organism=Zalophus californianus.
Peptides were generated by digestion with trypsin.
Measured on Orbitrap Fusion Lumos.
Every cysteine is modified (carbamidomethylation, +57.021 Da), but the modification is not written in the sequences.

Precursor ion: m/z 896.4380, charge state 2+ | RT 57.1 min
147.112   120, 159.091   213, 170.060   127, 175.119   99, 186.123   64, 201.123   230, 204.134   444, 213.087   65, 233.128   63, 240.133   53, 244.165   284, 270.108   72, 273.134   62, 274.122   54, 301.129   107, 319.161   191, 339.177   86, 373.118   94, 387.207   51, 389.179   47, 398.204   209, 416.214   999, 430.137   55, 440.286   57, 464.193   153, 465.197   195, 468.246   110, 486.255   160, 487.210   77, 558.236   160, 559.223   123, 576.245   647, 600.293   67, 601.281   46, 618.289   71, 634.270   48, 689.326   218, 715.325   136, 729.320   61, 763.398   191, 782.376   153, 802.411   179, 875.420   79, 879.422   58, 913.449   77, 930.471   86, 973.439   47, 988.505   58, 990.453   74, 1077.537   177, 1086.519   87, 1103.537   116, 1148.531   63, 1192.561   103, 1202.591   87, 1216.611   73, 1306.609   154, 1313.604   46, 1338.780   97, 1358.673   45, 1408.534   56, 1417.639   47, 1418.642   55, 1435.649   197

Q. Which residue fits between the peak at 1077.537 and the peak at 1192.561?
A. They sit 115.024 apart, and that matches aspartate (D) (residue mass 115.027).

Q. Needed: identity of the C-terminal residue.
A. Lysine (K)

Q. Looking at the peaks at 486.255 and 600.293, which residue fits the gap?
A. The gap equals 114.038 and corresponds to asparagine (N), which has a residue mass of 114.043.

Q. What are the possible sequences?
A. DLKENDFQLLCPDGK
Chance of being right: 99%

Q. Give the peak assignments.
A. 147.112 is y(1) +K; 204.134 is y(2) +G; 319.161 is y(3) +D; 416.214 is y(4) +P; 576.245 is y(5) +C; 689.326 is y(6) +L; 802.411 is y(7) +L; 930.471 is y(8) +Q; 1077.537 is y(9) +F; 1192.561 is y(10) +D; 1306.609 is y(11) +N; 1435.649 is y(12) +E; 782.376 is y(13)²⁺ +K; 486.255 is b(4); 600.293 is b(5) +N; 715.325 is b(6) +D; 990.453 is b(8) +FQ; 1103.537 is b(9) +L; 1216.611 is b(10) +L; 186.123 is y(2)-H2O; 398.204 is y(4)-H2O; 558.236 is y(5)-H2O; 559.223 is y(5)-NH3; 913.449 is y(8)-NH3; 1417.639 is y(12)-H2O; 468.246 is b(4)-H2O; 201.123 is a(2); 213.087 is int PD; 270.108 is int PDG; 274.122 is int LC; 373.118 is int CPD; 387.207 is int LLC; 430.137 is int CPDG; 487.210 is int KEND; 1418.642 is y(12)-H2O isotope